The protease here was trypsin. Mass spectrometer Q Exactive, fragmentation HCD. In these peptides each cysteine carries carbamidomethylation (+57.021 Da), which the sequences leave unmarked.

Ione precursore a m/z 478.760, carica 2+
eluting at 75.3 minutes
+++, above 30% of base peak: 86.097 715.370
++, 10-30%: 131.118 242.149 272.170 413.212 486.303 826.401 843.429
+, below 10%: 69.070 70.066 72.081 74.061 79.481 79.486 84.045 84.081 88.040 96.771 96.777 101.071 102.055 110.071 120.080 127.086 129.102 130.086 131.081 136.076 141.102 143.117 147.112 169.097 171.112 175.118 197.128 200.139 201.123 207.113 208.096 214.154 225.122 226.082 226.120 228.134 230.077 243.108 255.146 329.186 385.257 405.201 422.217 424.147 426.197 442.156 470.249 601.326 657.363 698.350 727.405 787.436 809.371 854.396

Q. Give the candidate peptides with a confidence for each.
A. IQNDTIPR, probability 99%

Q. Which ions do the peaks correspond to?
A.
m/z 175.118: y1+
m/z 272.170: y2+
m/z 385.257: y3+
m/z 486.303: y4+
m/z 601.326: y5+
m/z 715.370: y6+
m/z 843.429: y7+
m/z 422.217: y7++
m/z 242.149: b2+
m/z 255.146: y2-NH3+
m/z 698.350: y6-NH3+
m/z 826.401: y7-NH3+
m/z 413.212: y7-H2O++
m/z 225.122: b2-NH3+
m/z 214.154: a2+
m/z 470.249: p-NH3++
m/z 230.077: internal ND
m/z 243.108: internal QN
m/z 70.066: P immonium
m/z 74.061: T immonium
m/z 84.045: Q-NH3 immonium
m/z 86.097: L/I immonium
m/z 88.040: D immonium
m/z 101.071: Q immonium